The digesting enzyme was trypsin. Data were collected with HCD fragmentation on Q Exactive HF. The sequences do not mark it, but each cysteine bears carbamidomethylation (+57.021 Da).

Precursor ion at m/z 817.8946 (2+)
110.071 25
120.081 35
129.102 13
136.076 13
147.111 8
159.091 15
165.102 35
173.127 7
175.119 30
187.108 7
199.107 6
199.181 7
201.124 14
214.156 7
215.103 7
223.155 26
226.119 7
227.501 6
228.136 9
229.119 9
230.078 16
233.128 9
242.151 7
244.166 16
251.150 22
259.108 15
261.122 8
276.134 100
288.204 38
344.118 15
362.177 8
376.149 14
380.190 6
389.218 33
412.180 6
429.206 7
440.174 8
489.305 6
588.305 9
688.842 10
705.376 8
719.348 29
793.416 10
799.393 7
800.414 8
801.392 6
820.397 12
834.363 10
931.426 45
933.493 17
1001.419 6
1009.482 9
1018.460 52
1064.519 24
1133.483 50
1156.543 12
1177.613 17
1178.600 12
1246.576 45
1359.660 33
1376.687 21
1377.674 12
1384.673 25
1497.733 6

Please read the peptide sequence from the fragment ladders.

A neutral mass of 1633.775 Da follows from the precursor at m/z 817.8946 with charge 2+.

The y ladder begins at 19.018 (water plus a proton) and is read from the C-terminus:
y1 175.119: +156.101 = R
y2 288.204: +113.085 = L/I
y? 588.305: +300.101 = residues left unassigned
y? 719.348: +131.043 = M
y? 834.363: +115.015 = D
y? 931.426: +97.063 = P
y? 1018.460: +87.034 = S
y? 1133.483: +115.023 = D
y? 1246.576: +113.093 = L/I
y? 1359.660: +113.084 = L/I
What is left from the last y ion to MH+: 275.12 = a gap that fits F + Q, or K + M(+15.99) (order open)

Reading the b ions from the N-terminus, with a proton (1.007) as the start:
b2 276.134: +275.127 = a gap that fits F + Q, or K + M(+15.99) (order open)
b3 389.218: +113.084 = L/I

Together the steps give (275.127 Da)LLDSPDM(300.101 Da)LR, with each open stretch written as its mass. I and L are not distinguished.

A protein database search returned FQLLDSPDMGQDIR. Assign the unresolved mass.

275.127 Da is FQ, whose residues add up to 275.127.
300.101 Da is GQD, whose residues add up to 300.107.
Total: 1633.777 Da calculated, 1633.775 Da from the precursor.

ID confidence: 99%
Marked peaks:
  120.081 imm(F)
  175.119 y1
  201.124 internal LD-CO
  214.156 internal QL-CO
  229.119 internal LD
  242.151 internal QL
  259.108 b2-NH3
  276.134 b2
  288.204 y2
  389.218 b3
  588.305 y5
  719.348 y6
  834.363 y7
  931.426 y8
  1001.419 y9-NH3
  1018.460 y9
  1133.483 y10
  1246.576 y11
  1359.660 y12
Another precursor seems to contribute: NDGGLLMIDSETAGIK, charge 2, m/z 817.41; its peaks: y1 147.111, b2 230.078, b4 344.118, y5 489.305, y7 705.376, y9 933.493, y11 1177.613